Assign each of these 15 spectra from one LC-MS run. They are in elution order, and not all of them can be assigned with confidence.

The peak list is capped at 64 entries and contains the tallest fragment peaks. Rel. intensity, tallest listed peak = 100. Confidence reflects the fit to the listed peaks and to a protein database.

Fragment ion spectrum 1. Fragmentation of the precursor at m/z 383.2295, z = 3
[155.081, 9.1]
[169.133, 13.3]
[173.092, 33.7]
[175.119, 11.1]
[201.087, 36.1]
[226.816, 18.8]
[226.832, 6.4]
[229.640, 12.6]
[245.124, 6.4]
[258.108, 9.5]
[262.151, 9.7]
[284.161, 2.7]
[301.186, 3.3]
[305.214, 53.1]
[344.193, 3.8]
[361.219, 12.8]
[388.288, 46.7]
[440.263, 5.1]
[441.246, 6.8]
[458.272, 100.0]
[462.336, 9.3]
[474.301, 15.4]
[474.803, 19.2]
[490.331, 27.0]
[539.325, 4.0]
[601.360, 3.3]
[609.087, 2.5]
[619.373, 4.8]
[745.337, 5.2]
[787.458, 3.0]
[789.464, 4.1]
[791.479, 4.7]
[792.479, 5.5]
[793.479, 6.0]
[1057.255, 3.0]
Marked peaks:
- 175.119: y1
- 262.151: y2
- 361.219: y3
- 458.272: y4
- 229.640: y4^2+
- 474.301: y6^2+
- 201.087: b2
- 258.108: b3
- 787.458: b5
- 245.124: y2-NH3
- 344.193: y3-NH3
- 440.263: y4-H2O
- 441.246: y4-NH3
- 173.092: a2
- 284.161: PVS internal
- 462.336: GK[TMTpro]-CO internal
- 490.331: GK[TMTpro] internal
- 601.360: EGK[TMTpro]-H2O internal
- 619.373: EGK[TMTpro] internal
- 305.214: tag ion
Leading candidate: AEGK[TMTpro]PVSR
Assignment confidence: firm

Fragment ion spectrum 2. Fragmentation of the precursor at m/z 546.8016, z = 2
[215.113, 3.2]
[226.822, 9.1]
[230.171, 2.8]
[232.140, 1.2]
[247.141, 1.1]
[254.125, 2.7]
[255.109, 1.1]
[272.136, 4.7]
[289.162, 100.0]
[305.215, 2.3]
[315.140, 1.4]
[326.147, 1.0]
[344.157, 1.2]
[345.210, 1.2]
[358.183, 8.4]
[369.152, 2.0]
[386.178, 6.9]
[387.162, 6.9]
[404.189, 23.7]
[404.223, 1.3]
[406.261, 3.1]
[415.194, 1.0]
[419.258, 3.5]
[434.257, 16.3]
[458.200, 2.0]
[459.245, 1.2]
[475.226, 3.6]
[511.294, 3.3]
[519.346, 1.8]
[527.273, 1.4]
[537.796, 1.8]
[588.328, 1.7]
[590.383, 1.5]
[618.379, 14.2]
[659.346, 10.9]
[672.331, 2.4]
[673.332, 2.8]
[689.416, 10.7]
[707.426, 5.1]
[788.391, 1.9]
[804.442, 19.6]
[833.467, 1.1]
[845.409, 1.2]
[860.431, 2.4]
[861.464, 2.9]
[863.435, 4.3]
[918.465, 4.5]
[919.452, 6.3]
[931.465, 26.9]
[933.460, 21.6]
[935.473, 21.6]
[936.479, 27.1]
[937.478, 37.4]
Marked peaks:
- 232.140: y2
- 289.162: y3
- 404.189: y4
- 475.226: y5
- 659.346: y7
- 434.257: b1
- 618.379: b3
- 689.416: b4
- 804.442: b5
- 861.464: b6
- 215.113: y2-NH3
- 272.136: y3-NH3
- 386.178: y4-H2O
- 387.162: y4-NH3
- 458.200: y5-NH3
- 406.261: a1
- 519.346: a2
- 590.383: a3
- 833.467: a6
- 537.796: prec-H2O^2+
- 305.215: tag ion
Leading candidate: [TMTpro]-EIAAN[Deamidated]GGR
Assignment confidence: firm

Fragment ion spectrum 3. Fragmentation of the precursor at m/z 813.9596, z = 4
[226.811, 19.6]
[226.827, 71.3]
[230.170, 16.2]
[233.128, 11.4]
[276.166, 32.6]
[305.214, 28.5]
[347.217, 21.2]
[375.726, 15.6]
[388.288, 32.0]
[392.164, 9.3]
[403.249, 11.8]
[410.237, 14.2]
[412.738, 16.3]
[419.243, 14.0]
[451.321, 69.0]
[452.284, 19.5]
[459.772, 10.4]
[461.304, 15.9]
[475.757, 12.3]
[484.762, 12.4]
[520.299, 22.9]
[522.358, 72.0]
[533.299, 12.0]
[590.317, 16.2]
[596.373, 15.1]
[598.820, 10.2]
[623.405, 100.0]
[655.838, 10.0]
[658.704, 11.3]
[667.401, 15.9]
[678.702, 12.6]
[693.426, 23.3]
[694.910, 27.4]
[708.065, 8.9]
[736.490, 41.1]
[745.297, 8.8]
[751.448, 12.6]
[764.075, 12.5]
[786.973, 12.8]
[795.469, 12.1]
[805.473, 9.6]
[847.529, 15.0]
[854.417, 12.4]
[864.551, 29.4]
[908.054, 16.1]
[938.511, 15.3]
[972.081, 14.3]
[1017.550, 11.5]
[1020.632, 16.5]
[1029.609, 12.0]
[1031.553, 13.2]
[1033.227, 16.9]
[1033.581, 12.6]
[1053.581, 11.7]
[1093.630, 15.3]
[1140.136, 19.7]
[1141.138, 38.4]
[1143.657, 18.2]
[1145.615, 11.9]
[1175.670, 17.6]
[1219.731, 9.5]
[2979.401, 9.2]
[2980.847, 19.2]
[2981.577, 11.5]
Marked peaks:
- 451.321: y1
- 522.358: y2
- 623.405: y3
- 736.490: y4
- 864.551: y5
- 1020.632: y7
- 1219.731: y9
- 908.054: y11^2+
- 972.081: y13^2+
- 1093.630: y15^2+
- 392.164: b3
- 412.738: b4^2+
- 484.762: b6^2+
- 598.820: b8^2+
- 655.838: b9^2+
- 1017.550: b13^2+
- 678.702: b13^3+
- 1145.615: b16^2+
- 764.075: b16^3+
- 847.529: y5-NH3
- 475.757: b6-H2O^2+
- 596.373: YK[TMTpro] internal
- 693.426: PYK[TMTpro] internal
- 795.469: YK[TMTpro]AQ internal
- 305.214: tag ion
Leading candidate: MPYK[TMTpro]GSVENGAYK[TMTpro]AQGVQLTAK[TMTpro]
Assignment confidence: firm

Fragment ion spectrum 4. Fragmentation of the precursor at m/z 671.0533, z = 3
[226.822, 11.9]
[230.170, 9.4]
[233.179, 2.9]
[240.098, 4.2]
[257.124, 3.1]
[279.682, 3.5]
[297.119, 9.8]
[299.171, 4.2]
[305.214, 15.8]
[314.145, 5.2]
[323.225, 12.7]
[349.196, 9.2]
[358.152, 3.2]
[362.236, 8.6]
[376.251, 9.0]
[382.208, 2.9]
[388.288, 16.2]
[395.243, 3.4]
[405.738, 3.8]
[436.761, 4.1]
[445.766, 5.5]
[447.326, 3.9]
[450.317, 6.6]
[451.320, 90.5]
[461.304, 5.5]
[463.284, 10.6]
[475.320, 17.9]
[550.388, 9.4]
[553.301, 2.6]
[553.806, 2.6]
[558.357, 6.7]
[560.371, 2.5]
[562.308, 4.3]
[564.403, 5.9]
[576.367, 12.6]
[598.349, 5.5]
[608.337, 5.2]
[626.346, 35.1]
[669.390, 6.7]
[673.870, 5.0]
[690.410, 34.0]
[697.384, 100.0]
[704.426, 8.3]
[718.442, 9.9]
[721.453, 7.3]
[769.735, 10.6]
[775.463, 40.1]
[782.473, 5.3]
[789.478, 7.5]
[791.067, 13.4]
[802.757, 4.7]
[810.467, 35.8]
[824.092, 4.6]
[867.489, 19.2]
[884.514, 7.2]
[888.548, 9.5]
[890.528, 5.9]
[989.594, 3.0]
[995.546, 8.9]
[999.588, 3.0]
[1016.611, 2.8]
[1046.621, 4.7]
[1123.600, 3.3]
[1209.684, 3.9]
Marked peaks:
- 451.320: y1
- 564.403: y2
- 718.442: y4
- 775.463: y5
- 888.548: y6
- 1016.611: y7
- 376.251: b1
- 463.284: b2
- 626.346: b3
- 697.384: b4
- 810.467: b5
- 867.489: b6
- 995.546: b7
- 1123.600: b8
- 999.588: y7-NH3
- 608.337: b3-H2O
- 598.349: a3
- 669.390: a4
- 782.473: a5
- 257.124: QQ internal
- 299.171: IGQ internal
- 314.145: GQQ internal
- 305.214: tag ion
Leading candidate: [TMTpro]-ASYAIGQQIGGN[Ammonia-loss]LK[TMTpro]
Assignment confidence: fair

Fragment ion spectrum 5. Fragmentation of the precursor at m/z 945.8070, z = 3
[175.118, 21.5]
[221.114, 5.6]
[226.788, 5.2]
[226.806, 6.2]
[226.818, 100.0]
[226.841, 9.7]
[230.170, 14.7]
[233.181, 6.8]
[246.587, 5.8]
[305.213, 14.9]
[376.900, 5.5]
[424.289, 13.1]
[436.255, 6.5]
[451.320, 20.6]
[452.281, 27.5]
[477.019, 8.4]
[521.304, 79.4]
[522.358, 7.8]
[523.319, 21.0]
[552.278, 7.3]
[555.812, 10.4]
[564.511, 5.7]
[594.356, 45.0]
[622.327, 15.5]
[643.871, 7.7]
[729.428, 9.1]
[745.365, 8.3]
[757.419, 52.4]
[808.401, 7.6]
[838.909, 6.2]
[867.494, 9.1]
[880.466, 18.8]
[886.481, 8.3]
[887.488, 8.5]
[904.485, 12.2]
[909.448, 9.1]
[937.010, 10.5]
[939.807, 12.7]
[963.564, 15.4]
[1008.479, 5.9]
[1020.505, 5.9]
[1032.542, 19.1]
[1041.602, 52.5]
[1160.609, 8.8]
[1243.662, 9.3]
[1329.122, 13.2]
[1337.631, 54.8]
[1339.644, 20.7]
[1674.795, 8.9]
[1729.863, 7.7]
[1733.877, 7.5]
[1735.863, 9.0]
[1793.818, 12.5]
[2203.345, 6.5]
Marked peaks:
- 175.118: y1
- 552.278: y4
- 1041.602: y6
- 521.304: y6^2+
- 1243.662: y8
- 622.327: y8^2+
- 1674.795: y12
- 452.281: b1
- 523.319: b2
- 594.356: b3
- 757.419: b4
- 904.485: b5
- 1032.542: b6
- 1160.609: b7
- 1793.818: b13
- 886.481: b5-H2O
- 424.289: a1
- 729.428: a4
- 939.807: prec-NH3^3+
- 305.213: tag ion
- 887.488: b5-H2O iso1
Leading candidate: [TMTpro]-FAAYFQQGNMESN[Deamidated]GK[TMTpro]YVDR at M+1
Assignment confidence: good

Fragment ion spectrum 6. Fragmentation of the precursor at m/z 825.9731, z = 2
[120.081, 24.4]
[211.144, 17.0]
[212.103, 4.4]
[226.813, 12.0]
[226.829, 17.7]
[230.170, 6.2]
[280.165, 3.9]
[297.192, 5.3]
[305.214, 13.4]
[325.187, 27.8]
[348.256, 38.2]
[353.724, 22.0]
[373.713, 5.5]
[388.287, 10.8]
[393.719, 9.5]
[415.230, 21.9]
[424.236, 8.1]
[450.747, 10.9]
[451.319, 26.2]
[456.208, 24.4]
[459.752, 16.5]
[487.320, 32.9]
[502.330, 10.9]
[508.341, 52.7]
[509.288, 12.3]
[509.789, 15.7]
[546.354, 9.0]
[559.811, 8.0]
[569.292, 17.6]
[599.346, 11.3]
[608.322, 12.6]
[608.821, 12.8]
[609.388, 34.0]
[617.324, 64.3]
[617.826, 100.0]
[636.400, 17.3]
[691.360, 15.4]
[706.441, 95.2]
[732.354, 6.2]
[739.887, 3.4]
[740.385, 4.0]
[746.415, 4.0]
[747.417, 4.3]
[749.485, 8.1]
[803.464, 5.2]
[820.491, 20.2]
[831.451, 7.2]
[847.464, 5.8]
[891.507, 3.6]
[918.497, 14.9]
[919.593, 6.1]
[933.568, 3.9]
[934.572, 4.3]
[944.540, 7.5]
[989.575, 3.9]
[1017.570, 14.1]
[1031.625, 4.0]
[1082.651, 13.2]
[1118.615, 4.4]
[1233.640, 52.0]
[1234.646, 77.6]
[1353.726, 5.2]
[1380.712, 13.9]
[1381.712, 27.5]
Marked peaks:
- 451.319: y1
- 636.400: y3
- 749.485: y4
- 919.593: y6
- 1082.651: y7
- 456.208: b1
- 569.292: b2
- 732.354: b3
- 305.214: tag ion
Leading candidate: [TMTpro]-C[Trioxidation]IYVAIGQK[TMTpro]
Assignment confidence: tentative

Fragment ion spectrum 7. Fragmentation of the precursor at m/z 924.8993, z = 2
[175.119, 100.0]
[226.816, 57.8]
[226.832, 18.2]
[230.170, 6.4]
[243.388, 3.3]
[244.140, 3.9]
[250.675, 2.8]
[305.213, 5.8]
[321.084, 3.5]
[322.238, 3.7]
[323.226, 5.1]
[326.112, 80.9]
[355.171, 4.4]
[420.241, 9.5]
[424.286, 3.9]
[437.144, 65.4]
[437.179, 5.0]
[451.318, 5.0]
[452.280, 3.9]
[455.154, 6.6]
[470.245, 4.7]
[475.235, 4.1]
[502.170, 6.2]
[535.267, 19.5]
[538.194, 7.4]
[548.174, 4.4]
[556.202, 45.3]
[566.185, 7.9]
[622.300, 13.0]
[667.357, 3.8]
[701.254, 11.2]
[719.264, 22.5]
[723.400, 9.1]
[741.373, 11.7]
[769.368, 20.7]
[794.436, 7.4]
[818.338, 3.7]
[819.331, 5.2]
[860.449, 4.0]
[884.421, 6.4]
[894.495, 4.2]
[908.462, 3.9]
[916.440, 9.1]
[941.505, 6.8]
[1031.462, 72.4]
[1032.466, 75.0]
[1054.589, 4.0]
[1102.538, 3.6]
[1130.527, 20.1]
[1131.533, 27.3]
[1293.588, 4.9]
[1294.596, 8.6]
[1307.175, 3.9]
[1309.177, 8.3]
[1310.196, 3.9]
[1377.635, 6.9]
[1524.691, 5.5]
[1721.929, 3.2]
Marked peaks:
- 175.119: y1
- 326.112: y2
- 455.154: y3
- 556.202: y4
- 719.264: y5
- 818.338: y6
- 420.241: b1
- 535.267: b2
- 622.300: b3
- 769.368: b4
- 916.440: b5
- 1031.462: b6
- 1130.527: b7
- 1293.588: b8
- 437.144: y3-H2O
- 538.194: y4-H2O
- 701.254: y5-H2O
- 741.373: a4
- 1102.538: a7
- 305.213: tag ion
- 1032.466: b6 iso1
- 1131.533: b7 iso1
Leading candidate: [TMTpro]-DDSFFDVYTEC[Trioxidation]R
Assignment confidence: good

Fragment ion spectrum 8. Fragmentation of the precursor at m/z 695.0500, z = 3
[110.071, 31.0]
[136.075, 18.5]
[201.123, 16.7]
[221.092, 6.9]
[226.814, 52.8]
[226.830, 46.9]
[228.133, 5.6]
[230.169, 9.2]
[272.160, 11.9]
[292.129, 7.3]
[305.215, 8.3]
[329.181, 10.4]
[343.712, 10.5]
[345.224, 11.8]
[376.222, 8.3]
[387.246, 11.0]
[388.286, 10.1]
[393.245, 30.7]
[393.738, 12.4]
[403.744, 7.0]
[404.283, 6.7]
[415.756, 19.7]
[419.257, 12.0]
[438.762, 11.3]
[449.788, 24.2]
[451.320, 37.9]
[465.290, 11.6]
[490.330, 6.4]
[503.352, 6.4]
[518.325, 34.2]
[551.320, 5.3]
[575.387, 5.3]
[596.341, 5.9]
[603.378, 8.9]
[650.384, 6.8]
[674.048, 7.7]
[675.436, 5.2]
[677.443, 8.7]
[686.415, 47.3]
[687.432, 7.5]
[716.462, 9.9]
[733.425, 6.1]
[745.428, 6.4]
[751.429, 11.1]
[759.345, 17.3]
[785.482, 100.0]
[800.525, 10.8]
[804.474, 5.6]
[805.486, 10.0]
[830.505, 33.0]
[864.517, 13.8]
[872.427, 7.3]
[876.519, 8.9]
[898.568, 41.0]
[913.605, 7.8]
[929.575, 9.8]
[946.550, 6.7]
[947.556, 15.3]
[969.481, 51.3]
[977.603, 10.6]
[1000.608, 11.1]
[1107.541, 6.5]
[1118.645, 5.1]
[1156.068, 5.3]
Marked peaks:
- 345.224: y3
- 759.345: y7
- 872.427: y8
- 969.481: y9
- 551.320: b2
- 650.384: b3
- 751.429: b4
- 864.517: b5
- 977.603: b6
- 687.432: b4-CH4SO
- 733.425: b4-H2O
- 913.605: b6-CH4SO
- 110.071: H immonium
- 305.215: tag ion
Leading candidate: [TMTpro]-M[Oxidation]VVTLIHPIAMD[Dehydrated]DGLR
Assignment confidence: tentative
Other possibilities: [TMTpro]-M[Oxidation]VVTLIHPIAMDD[Dehydrated]GLR (tentative)

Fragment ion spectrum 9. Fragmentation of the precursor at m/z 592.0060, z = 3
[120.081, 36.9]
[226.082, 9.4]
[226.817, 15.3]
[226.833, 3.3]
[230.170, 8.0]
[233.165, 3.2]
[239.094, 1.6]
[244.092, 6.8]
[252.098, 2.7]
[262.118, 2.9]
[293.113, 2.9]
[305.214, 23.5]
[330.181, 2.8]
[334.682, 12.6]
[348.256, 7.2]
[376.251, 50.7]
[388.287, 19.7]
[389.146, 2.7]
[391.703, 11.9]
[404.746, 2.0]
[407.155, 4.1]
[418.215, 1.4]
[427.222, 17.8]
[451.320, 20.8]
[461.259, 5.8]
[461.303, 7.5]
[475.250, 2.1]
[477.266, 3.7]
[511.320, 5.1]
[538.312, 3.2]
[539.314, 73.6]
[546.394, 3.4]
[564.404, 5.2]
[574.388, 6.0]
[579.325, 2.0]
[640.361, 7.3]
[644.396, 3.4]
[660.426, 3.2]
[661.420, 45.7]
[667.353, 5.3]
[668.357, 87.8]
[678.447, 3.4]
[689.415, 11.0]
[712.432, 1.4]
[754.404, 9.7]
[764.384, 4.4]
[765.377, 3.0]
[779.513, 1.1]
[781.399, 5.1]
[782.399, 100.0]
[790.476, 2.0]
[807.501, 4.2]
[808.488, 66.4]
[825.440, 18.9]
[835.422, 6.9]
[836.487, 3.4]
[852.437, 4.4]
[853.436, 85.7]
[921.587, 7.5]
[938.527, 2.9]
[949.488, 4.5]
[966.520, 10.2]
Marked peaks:
- 451.320: y1
- 564.404: y2
- 661.420: y3
- 808.488: y4
- 404.746: y4^2+
- 376.251: b1
- 539.314: b2
- 668.357: b3
- 782.399: b4
- 853.436: b5
- 966.520: b6
- 546.394: y2-H2O
- 644.396: y3-NH3
- 790.476: y4-H2O
- 764.384: b4-H2O
- 765.377: b4-NH3
- 835.422: b5-H2O
- 949.488: b6-NH3
- 348.256: a1
- 511.320: a2
- 640.361: a3
- 754.404: a4
- 825.440: a5
- 938.527: a6
- 226.082: EN-H2O internal
- 244.092: EN internal
- 293.113: YE internal
- 389.146: YEN-H2O internal
- 407.155: YEN internal
- 120.081: F immonium
- 305.214: tag ion
Leading candidate: [TMTpro]-AYENALFN[Ammonia-loss]LK[TMTpro]
Assignment confidence: fair

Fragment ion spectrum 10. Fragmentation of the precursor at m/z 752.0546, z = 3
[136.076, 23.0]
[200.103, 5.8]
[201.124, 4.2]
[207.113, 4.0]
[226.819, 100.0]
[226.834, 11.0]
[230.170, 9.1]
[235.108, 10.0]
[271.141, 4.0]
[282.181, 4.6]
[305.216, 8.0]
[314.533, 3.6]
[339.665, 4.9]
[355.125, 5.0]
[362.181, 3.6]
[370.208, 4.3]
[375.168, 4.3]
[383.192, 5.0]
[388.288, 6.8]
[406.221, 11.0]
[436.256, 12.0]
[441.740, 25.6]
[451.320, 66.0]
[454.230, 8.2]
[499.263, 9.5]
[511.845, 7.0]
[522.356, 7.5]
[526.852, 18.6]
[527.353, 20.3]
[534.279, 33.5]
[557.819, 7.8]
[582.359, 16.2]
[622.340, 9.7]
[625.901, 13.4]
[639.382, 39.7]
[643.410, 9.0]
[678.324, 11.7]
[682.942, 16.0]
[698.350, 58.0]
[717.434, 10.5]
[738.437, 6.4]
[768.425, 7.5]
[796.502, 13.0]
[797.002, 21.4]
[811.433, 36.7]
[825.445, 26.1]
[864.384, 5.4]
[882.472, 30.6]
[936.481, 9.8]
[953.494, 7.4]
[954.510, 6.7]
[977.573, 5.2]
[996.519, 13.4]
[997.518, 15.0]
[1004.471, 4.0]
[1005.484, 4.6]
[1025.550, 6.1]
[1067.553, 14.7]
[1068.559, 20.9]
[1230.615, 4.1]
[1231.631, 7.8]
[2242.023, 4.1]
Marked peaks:
- 451.320: y1
- 582.359: y2
- 639.382: y3
- 768.425: y4
- 825.445: y5
- 436.256: b1
- 698.350: b3
- 811.433: b4
- 882.472: b5
- 996.519: b6
- 1067.553: b7
- 1230.615: b8
- 936.481: y6-NH3
- 200.103: AQ internal
- 207.113: AY-CO internal
- 235.108: AY internal
- 370.208: LANA internal
- 136.076: Y immonium
- 305.216: tag ion
- 997.518: b6 iso1
Leading candidate: [TMTpro]-MFDLANAYAQGEGMK[TMTpro]
Assignment confidence: firm

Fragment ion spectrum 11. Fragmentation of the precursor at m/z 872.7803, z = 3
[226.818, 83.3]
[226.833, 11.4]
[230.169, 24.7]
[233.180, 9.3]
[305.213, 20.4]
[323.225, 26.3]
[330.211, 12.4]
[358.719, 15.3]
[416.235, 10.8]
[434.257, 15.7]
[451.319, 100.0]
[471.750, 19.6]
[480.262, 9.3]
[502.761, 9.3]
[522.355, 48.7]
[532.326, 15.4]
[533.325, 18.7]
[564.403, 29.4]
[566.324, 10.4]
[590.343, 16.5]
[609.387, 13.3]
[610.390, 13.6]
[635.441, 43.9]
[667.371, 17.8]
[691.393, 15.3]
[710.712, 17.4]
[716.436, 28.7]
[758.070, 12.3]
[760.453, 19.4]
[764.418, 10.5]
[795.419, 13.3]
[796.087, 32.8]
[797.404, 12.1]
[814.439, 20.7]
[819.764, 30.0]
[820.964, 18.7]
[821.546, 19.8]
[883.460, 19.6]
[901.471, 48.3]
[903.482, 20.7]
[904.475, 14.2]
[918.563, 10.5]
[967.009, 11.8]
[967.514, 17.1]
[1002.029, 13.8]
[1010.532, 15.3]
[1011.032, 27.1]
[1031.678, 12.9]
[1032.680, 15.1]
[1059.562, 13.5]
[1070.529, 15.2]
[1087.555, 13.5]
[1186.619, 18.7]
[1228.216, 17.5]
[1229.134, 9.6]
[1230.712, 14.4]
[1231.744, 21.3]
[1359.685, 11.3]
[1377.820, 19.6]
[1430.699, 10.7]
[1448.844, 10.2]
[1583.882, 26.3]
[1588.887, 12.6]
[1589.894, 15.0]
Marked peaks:
- 451.319: y1
- 522.355: y2
- 330.211: y3^2+
- 716.436: y4
- 358.719: y4^2+
- 416.235: y5^2+
- 480.262: y6^2+
- 1359.685: y10
- 566.324: b2
- 667.371: b3
- 814.439: b4
- 901.471: b5
- 1087.555: b6
- 1186.619: b7
- 471.750: y6-NH3^2+
- 883.460: b5-H2O
- 1070.529: b6-NH3
- 1059.562: a6
- 305.213: tag ion
Leading candidate: [TMTpro]-NFTFSWVAGDLDQN[Deamidated]GHAK[TMTpro]
Assignment confidence: firm

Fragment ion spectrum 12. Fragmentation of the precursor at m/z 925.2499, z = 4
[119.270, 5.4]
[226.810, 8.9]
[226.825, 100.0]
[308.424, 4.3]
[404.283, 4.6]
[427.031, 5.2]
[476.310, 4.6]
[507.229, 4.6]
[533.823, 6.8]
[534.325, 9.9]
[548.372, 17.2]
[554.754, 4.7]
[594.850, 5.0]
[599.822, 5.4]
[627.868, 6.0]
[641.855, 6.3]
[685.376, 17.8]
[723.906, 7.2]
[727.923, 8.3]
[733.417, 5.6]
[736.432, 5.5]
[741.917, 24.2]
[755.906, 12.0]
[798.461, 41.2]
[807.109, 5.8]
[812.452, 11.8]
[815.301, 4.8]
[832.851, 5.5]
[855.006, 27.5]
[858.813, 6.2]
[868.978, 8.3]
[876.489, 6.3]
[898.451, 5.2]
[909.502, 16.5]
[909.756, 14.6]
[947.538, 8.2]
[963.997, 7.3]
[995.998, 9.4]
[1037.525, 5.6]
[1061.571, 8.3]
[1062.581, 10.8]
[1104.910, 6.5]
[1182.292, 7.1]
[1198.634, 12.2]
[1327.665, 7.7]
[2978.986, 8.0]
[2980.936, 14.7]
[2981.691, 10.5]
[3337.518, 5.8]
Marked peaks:
- 876.489: y7
- 947.538: y8
- 1061.571: y9
- 1198.634: y10
- 599.822: y10^2+
- 1327.665: y11
- 404.283: b1
- 476.310: b3^2+
- 533.823: b4^2+
- 641.855: b6^2+
- 685.376: b7^2+
- 741.917: b8^2+
- 798.461: b9^2+
- 855.006: b10^2+
- 733.417: b8-NH3^2+
- 507.229: PVYM[Oxidation] internal
- 1062.581: y9 iso1
Leading candidate: [TMTpro]-VK[TMTpro]DDSESLLLPVYM[Oxidation]GVEHNAASW[Dioxidation]LVLR
Assignment confidence: fair

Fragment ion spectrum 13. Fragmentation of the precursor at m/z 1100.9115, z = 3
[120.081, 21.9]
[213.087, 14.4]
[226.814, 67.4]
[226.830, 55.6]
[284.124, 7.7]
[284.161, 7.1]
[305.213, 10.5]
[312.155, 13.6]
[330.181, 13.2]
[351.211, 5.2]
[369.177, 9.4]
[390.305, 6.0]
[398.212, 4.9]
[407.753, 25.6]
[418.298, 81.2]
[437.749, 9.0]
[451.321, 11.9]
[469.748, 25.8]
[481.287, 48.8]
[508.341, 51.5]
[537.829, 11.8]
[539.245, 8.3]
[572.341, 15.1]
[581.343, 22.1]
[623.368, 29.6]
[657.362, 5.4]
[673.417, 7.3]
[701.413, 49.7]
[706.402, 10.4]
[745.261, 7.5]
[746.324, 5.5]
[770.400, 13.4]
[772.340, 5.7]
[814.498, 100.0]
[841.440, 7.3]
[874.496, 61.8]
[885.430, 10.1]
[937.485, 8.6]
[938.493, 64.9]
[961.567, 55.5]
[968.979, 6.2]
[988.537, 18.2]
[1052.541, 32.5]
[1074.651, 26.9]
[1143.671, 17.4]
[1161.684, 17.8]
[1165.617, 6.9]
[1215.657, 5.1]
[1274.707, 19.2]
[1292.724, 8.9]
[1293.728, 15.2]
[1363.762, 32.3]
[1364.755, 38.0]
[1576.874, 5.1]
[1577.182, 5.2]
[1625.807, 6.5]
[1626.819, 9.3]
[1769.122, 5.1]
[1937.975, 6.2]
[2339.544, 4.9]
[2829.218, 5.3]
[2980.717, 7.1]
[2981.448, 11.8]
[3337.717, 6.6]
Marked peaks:
- 451.321: y1
- 508.341: y2
- 623.368: y3
- 770.400: y4
- 841.440: y5
- 938.493: y6
- 469.748: y6^2+
- 1052.541: y7
- 1165.617: y8
- 1625.807: y13
- 968.979: y16^2+
- 418.298: b1
- 701.413: b4
- 814.498: b5
- 961.567: b6
- 1074.651: b7
- 1161.684: b8
- 1292.724: b9
- 1363.762: b10
- 706.402: y4-CH4SO
- 874.496: y6-CH4SO
- 437.749: y6-CH4SO^2+
- 988.537: y7-CH4SO
- 1215.657: y9-CH4SO
- 1143.671: b8-H2O
- 1274.707: b9-H2O
- 390.305: a1
- 673.417: a4
- 213.087: PD internal
- 284.124: PGE internal
- 312.155: PDV internal
- 369.177: PDVG internal
- 657.362: PGELFI internal
- 120.081: F immonium
- 305.213: tag ion
- 1293.728: b9 iso1
- 1364.755: b10 iso1
- 1626.819: y13 iso1
Leading candidate: [TMTpro]-LPGELFISMAPDVGTSTNLNPAM[Oxidation]DGK[TMTpro] at M+1
Assignment confidence: firm

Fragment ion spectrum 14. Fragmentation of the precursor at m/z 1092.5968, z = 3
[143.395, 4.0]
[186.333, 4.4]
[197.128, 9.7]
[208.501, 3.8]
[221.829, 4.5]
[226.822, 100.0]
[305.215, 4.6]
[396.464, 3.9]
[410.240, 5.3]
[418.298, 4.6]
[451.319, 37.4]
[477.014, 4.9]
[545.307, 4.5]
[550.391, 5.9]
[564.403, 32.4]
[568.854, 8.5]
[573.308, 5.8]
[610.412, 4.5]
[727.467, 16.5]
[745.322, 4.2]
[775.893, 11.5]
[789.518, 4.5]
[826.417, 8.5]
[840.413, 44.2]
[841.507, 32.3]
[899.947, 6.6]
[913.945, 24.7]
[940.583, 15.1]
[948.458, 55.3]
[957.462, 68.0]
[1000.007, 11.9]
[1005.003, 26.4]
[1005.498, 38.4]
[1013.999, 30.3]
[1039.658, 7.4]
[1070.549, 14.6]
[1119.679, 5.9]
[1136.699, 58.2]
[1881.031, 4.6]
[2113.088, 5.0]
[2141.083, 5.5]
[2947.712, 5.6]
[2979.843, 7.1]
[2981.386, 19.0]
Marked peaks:
- 451.319: y1
- 564.403: y2
- 727.467: y3
- 841.507: y4
- 940.583: y5
- 1136.699: y7
- 568.854: y7^2+
- 418.298: b1
- 775.893: b11^2+
- 840.413: b12^2+
- 913.945: b13^2+
- 957.462: b14^2+
- 1013.999: b15^2+
- 1070.549: b16^2+
- 1119.679: y7-NH3
- 948.458: b14-H2O^2+
- 1005.003: b15-H2O^2+
- 1005.498: b15-NH3^2+
- 197.128: PV internal
- 410.240: PVVN internal
- 305.215: tag ion
Leading candidate: [TMTpro]-LGRPTEGEYNEEFSLLPVVNYLK[TMTpro]
Assignment confidence: firm

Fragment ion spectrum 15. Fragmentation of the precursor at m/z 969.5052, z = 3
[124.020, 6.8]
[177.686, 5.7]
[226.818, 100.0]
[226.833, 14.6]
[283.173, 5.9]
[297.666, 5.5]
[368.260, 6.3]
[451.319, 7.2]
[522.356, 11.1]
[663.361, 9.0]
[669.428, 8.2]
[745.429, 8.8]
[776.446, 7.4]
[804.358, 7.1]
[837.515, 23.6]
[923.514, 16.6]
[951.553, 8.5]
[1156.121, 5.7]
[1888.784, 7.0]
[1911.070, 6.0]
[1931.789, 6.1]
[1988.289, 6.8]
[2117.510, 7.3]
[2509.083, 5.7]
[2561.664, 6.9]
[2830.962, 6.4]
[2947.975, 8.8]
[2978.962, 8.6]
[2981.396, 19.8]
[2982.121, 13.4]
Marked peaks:
- 451.319: y1
- 522.356: y2
- 669.428: y3
- 837.515: y5
- 951.553: y6
- 663.361: b4
- 776.446: b5
- 923.514: b6
Leading candidate: [TMTpro]-EAGTIFWN[Deamidated]GPMGIFENPAFAK[TMTpro]
Assignment confidence: good

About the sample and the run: The protease here was trypsin. Instrument: Orbitrap Fusion Lumos.